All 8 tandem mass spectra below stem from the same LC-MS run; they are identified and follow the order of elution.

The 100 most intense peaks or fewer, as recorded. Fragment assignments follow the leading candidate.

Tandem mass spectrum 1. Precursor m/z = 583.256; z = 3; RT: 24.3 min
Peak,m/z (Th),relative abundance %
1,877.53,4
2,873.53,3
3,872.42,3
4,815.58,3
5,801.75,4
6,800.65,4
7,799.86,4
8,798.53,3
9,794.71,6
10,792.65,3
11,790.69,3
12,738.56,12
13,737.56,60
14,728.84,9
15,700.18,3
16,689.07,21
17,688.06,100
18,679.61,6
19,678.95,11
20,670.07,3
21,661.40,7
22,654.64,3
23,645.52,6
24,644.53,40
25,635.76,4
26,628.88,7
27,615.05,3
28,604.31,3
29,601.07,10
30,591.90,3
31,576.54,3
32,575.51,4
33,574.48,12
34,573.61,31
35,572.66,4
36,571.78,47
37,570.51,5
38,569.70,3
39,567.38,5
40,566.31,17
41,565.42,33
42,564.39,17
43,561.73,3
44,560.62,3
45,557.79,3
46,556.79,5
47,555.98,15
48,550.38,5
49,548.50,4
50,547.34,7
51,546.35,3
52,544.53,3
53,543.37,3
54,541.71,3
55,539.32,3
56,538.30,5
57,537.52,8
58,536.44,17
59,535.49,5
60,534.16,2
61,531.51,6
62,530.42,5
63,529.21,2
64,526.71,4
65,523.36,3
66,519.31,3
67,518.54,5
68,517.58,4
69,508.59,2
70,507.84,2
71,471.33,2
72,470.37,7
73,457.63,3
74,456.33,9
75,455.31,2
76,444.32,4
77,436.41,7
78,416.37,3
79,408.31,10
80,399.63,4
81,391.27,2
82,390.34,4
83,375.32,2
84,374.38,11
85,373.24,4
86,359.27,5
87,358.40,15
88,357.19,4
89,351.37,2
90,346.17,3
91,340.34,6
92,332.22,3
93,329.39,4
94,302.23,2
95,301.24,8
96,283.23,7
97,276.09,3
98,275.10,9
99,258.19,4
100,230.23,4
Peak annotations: 332.22 y3 | 661.40 y6 | 798.53 y7 | 536.44 y10^2 | 601.07 y11^2 | 688.06 y13^2 | 374.38 b3 | 678.95 y13-H2O^2 | 275.10 b2 or y2 | 644.53 y12^2 or b12^2 | 737.56 y14^2 or b14^2 | 375.32 b3+i
Possible peptides:
  C[+57.0215]NVSSEGSEHSLEGQK, probability 99%
Chemical formula: C68H110N22O30S | Matched intensity: 33% | Cleavages seen: 6 of 15

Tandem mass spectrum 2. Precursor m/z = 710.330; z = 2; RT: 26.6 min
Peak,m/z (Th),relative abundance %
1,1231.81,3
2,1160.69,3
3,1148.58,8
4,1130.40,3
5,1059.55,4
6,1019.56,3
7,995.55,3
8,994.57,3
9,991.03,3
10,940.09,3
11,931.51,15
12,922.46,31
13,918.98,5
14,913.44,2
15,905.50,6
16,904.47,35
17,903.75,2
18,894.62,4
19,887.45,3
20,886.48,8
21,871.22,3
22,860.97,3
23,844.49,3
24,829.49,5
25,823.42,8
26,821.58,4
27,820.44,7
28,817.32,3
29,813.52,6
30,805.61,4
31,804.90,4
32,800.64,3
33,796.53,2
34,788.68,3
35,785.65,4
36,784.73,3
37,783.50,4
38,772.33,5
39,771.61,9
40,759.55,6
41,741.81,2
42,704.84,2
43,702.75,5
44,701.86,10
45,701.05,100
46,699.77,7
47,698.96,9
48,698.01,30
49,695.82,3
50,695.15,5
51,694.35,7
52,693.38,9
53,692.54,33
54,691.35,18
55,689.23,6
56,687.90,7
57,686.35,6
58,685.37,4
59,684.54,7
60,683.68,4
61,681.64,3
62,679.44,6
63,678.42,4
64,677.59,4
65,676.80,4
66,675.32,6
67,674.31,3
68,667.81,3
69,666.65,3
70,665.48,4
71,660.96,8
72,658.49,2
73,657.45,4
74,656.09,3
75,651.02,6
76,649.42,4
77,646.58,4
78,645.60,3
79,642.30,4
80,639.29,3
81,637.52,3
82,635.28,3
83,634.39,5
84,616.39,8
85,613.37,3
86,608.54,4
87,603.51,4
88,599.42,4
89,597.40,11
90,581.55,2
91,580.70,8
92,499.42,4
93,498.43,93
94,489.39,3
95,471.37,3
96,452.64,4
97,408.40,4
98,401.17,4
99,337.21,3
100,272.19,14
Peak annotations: 272.19 y2 | 498.43 y4 | 597.40 y5 | 684.54 y6 | 771.61 y7 | 931.51 y8 | 1059.55 y9 | 1160.69 y10 | 489.39 b5 | 649.42 b6 | 823.42 b8 | 922.46 b9 | 1019.56 b10 | 1148.58 b11 | 471.37 b5-H2O | 904.47 b9-H2O | 701.05 prec-H2O^2 | 499.42 y4+i | 685.37 y6+i
Possible peptides:
  TSATQC[+57.0215]SSVPEPR, probability 99%
Chemical formula: C56H94N18O23S | Matched intensity: 46% | Cleavages seen: 9 of 12

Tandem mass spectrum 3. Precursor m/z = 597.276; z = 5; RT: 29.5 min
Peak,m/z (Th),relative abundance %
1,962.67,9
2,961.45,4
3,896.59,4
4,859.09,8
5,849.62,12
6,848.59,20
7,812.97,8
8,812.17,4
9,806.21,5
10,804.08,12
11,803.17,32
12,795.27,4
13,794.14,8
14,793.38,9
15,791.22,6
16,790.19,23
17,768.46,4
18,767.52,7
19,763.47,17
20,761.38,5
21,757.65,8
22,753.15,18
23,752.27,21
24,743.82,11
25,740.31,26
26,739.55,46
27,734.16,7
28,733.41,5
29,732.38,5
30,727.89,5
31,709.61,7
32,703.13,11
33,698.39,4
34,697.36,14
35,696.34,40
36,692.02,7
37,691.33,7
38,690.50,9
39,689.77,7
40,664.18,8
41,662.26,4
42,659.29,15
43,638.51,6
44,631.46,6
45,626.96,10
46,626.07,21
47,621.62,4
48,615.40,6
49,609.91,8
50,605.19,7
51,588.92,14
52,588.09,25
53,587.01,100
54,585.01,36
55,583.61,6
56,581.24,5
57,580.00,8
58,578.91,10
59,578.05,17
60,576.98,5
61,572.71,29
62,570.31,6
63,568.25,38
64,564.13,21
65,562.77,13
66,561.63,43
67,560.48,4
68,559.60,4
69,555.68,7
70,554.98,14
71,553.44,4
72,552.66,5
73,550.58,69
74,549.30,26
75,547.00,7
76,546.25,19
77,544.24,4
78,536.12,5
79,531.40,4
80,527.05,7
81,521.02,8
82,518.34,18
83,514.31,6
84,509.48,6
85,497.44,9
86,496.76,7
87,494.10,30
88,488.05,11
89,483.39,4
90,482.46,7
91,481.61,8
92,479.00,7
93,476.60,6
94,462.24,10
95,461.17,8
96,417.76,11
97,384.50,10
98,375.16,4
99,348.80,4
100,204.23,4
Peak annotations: 204.23 y2 | 696.34 y6 | 384.50 y7^2 | 703.13 y13^2 | 752.27 y14^2 | 803.17 y15^2 | 626.07 b12^2 | 494.10 b14^3 | 790.19 b15^2 | 739.55 b21^3 | 462.24 y4 or b5 | 549.30 y5 or b6 | 561.63 b11^2 or y10^2 | 697.36 y6+i
Possible peptides:
  HAPGVSKEDAEEQTVKPGPEEAM[+15.9949]SEEGK, probability 99%
Chemical formula: C123H196N34O50S | Matched intensity: 26% | Cleavages seen: 7 of 27

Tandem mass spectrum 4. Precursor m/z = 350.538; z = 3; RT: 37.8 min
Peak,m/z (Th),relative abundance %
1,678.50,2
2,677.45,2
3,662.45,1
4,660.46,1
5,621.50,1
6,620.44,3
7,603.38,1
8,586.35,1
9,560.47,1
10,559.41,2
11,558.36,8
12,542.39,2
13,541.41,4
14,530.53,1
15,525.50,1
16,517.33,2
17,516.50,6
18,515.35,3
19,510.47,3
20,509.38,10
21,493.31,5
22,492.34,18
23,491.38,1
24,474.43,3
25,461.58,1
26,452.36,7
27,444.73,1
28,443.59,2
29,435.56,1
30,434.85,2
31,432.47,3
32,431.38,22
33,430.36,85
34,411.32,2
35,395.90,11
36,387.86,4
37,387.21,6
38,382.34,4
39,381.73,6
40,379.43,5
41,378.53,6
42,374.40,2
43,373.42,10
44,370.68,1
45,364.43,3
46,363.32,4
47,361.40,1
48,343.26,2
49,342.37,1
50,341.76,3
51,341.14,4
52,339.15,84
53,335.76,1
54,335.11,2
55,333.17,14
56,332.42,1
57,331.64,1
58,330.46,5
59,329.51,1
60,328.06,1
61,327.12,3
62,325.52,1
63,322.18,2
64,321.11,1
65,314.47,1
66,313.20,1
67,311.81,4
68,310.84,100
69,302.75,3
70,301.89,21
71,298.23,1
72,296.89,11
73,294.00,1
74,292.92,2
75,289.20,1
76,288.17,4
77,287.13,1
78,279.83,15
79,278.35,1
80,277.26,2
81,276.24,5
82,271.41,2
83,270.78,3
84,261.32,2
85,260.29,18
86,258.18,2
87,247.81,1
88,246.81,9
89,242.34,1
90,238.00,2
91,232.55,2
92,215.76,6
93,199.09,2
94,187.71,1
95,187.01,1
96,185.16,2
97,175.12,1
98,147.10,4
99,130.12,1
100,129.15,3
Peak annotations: 147.10 y1 | 260.29 y2 | 373.42 y3 | 430.36 y4 | 215.76 y4^2 | 558.36 y5 | 279.83 y5^2 | 387.86 y7^2 | 276.24 b2 | 363.32 b3 | 492.34 b4 | 246.81 b4^2 | 620.44 b5 | 310.84 b5^2 | 339.15 b6^2 | 395.90 b7^2 | 129.15 y1-H2O | 301.89 b5-H2O^2 | 374.40 y3+i | 431.38 y4+i | 493.31 b4+i | 559.41 y5+i | 621.50 b5+i
Possible peptides:
  KFSEQGLLK, probability 99%
Chemical formula: C48H80N12O14 | Matched intensity: 70% | Cleavages seen: 7 of 8

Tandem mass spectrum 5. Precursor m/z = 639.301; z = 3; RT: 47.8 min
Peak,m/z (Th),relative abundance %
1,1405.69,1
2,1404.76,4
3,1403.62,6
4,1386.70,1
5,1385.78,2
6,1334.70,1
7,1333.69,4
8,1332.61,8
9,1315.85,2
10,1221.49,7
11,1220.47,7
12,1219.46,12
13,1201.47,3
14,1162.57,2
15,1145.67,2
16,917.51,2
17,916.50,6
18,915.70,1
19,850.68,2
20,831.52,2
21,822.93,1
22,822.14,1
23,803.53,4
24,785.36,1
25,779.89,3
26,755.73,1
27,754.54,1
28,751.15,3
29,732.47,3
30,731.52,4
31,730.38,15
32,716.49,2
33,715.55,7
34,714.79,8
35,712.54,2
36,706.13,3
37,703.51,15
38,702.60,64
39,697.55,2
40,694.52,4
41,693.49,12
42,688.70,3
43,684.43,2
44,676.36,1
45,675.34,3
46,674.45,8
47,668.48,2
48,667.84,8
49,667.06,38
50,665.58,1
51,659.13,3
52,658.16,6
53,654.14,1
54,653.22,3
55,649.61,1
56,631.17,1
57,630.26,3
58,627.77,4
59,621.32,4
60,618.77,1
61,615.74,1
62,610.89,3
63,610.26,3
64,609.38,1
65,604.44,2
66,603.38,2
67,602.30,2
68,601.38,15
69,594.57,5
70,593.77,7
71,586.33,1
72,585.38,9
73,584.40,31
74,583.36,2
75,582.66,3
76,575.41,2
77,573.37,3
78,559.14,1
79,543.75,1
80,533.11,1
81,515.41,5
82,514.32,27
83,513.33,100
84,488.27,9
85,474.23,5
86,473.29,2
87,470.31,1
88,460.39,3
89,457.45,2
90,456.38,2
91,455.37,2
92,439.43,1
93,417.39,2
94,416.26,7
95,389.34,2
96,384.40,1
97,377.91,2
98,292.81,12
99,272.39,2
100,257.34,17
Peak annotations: 416.26 y4 | 513.33 y5 | 257.34 y5^2 | 584.40 y6 | 292.81 y6^2 | 697.55 y7 | 593.77 y12^2 | 850.68 y17^2 | 488.27 b5 | 601.38 b6 | 730.38 b7 | 831.52 b8 | 1162.57 b11 | 1219.46 b12 | 610.26 b12^2 | 1332.61 b13 | 667.06 b13^2 | 1403.62 b14 | 702.60 b14^2 | 583.36 b6-H2O | 693.49 b14-H2O^2 | 417.39 y4+i | 514.32 y5+i | 585.38 y6+i | 602.30 b6+i | 731.52 b7+i | 1220.47 b12+i | 1333.69 b13+i | 1404.76 b14+i
Possible peptides:
  DTDGVLETDDTGIAPGSPR, probability 99%
Chemical formula: C78H126N22O34 | Matched intensity: 68% | Cleavages seen: 10 of 18

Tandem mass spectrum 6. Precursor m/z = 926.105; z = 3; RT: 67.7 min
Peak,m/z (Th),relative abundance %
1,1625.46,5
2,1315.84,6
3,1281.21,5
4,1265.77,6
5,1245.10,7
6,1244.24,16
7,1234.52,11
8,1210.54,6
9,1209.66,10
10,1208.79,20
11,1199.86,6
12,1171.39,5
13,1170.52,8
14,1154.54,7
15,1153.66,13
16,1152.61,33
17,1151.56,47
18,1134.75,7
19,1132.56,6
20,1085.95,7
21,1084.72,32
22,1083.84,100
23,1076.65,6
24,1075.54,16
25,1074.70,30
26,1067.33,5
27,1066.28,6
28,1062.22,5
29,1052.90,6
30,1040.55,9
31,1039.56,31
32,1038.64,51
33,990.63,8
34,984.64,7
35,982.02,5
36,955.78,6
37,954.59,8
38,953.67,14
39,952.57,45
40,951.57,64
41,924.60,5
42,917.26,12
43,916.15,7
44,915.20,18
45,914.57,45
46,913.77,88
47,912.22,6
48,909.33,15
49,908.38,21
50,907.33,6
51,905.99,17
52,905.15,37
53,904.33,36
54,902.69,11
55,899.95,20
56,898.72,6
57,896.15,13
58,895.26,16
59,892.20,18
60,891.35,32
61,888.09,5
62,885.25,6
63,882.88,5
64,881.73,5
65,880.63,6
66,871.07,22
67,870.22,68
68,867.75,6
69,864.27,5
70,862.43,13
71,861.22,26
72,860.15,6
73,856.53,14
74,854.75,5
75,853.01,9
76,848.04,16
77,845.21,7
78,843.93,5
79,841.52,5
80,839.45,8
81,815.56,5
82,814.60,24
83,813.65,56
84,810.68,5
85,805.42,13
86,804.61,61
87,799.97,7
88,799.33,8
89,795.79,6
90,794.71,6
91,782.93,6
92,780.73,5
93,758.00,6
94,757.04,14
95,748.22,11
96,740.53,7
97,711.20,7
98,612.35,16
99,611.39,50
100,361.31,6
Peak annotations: 611.39 y5 | 951.57 y8 | 1038.64 y9 | 1208.79 y23^2 | 1244.24 y24^2 | 361.31 b3 | 1170.52 b11 | 757.04 b15^2 | 813.65 b16^2 | 870.22 b17^2 | 913.77 b18^2 | 990.63 b20^2 | 1083.84 b21^2 | 1234.52 b24^2 | 1315.84 b25^2 | 861.22 b17-H2O^2 | 1074.70 b21-H2O^2 | 1151.56 y10 or b23-H2O^2 | 612.35 y5+i | 952.57 y8+i | 1039.56 y9+i | 1171.39 b11+i
Possible peptides:
  C[+57.0215]EAPC[+57.0215]GGHLTSPSGTILSPGWPGFYK, probability 90%
Chemical formula: C124H182N32O37S2 | Matched intensity: 46% | Cleavages seen: 11 of 25

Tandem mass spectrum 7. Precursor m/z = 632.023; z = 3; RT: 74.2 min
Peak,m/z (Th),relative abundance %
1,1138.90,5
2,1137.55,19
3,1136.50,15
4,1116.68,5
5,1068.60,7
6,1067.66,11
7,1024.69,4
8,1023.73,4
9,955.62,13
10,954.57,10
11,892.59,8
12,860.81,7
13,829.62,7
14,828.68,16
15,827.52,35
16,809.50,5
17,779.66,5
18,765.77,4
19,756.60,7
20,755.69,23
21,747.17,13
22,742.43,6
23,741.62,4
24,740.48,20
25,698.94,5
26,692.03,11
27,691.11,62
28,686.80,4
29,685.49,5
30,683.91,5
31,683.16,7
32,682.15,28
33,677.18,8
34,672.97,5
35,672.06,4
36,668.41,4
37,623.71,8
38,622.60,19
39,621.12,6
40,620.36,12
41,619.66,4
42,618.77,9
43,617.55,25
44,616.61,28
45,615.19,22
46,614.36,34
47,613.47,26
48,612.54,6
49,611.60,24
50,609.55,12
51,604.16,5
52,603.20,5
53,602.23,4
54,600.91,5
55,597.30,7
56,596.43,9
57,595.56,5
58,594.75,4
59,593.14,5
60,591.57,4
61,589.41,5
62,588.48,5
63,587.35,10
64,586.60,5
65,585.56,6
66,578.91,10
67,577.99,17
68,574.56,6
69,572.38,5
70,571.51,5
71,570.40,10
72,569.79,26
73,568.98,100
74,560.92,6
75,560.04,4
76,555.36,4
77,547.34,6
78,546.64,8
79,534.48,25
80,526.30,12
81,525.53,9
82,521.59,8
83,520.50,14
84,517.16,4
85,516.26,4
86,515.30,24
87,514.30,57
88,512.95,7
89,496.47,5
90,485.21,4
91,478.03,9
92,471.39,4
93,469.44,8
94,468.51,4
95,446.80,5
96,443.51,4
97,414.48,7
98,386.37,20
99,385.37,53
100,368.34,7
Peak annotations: 385.37 y3 | 514.30 y4 | 740.48 y6 | 827.52 y7 | 954.57 b9 | 478.03 b9^2 | 1067.66 b10 | 534.48 b10^2 | 577.99 b11^2 | 691.11 b13^2 | 755.69 b14^2 | 809.50 y7-H2O | 525.53 b10-H2O^2 | 568.98 b11-H2O^2 | 515.30 y4+i | 741.62 y6+i | 828.68 y7+i | 1068.60 b10+i
Possible peptides:
  FGLNHNTGLISILEPIR, probability 99%
Chemical formula: C86H140N24O24 | Matched intensity: 40% | Cleavages seen: 5 of 16

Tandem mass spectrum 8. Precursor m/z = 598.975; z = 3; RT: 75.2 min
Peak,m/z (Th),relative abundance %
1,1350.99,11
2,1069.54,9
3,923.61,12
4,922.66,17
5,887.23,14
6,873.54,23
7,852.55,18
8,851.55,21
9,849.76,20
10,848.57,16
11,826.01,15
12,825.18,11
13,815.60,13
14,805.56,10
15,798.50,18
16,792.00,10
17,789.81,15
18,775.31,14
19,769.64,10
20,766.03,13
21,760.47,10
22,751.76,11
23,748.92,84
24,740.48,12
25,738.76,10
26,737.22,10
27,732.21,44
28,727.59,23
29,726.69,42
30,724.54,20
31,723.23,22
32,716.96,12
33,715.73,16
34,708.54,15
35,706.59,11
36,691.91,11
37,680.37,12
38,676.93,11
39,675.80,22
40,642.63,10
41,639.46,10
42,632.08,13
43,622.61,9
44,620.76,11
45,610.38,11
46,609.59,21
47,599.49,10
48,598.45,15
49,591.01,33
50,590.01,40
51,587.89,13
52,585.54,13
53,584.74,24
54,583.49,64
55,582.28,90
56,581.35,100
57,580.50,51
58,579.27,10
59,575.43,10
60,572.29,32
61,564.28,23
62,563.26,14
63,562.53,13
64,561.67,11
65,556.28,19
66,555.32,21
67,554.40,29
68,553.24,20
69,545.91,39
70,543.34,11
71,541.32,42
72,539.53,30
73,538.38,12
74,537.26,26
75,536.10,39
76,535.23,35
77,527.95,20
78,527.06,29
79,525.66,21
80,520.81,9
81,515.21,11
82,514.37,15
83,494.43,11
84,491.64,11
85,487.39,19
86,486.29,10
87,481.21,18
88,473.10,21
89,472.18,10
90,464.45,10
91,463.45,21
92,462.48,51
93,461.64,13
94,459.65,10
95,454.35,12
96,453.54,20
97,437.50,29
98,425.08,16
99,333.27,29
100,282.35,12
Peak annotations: 333.27 y2 | 609.59 y4 | 851.55 y6 | 922.66 y7 | 1069.54 y8 | 535.23 y8^2 | 642.63 y10^2 | 726.69 b7 | 873.54 b8 | 437.50 b8^2 | 473.10 b9^2 | 732.21 b13^2 | 825.18 b14^2 | 727.59 b7+i | 923.61 y7+i
Possible peptides:
  LSVPDDVFAQNYIWK, probability 90%
Chemical formula: C85H123N19O24 | Matched intensity: 17% | Cleavages seen: 7 of 14

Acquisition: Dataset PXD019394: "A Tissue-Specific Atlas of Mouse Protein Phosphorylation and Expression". The specimen is from Mus musculus. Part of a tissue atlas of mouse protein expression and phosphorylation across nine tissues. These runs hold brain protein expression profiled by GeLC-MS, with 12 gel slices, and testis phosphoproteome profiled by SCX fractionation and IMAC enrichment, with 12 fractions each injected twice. Sample details: run type: fraction series; material: brain; extract: whole proteome, in-gel tryptic digest; fraction: 1. Proteolytic enzyme: trypsin. MS/MS on LTQ Orbitrap, fragmentation by CID. Fragment masses are of low resolution, good to about 0.5 m/z.